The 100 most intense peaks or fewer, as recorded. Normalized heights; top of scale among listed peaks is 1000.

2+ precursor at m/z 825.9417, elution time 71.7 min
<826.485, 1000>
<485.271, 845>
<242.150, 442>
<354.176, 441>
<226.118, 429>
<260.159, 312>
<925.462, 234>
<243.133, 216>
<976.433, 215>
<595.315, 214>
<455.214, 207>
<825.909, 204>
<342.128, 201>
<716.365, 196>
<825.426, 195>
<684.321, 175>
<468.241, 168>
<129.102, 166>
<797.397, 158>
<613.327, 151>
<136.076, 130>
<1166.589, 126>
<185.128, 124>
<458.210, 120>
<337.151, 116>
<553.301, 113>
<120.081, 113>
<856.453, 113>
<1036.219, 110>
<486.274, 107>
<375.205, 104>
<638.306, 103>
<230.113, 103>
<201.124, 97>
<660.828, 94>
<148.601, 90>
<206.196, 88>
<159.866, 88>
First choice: LQPEDITQIQPQQL (0.98)
Formula: C72H119N19O25
Error: +3.9 ppm
Bonds covered: 7 of 13
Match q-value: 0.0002
Taxon: Bos taurus
Cleavage: one end was not made by the enzyme
Fragment annotation: 485.271: y4+; 242.150: b2+; 354.176: int(QPQ); 226.118: int(QP); 260.159: y2+; 925.462: b8+; 243.133: y2-NH3+; 455.214: int(PEDI); 342.128: int(PED); 684.321: int(PEDITQ); 468.241: b4+; 797.397: b7+; 613.327: y5+; 1166.589: b10+; 486.274: y4+ M+1; 230.113: int(TQ)

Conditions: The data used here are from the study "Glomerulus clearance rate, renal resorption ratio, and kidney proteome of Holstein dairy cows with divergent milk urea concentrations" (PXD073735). Source species: Bos taurus. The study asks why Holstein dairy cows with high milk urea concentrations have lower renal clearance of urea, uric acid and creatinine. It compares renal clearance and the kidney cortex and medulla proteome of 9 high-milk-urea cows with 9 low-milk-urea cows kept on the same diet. Sample conditions: strain: German Holstein; material: kidney cortex and medulla; medium: total mixed ration, 15% crude protein. Digestion was done with trypsin. The instrument used was Q Exactive HF.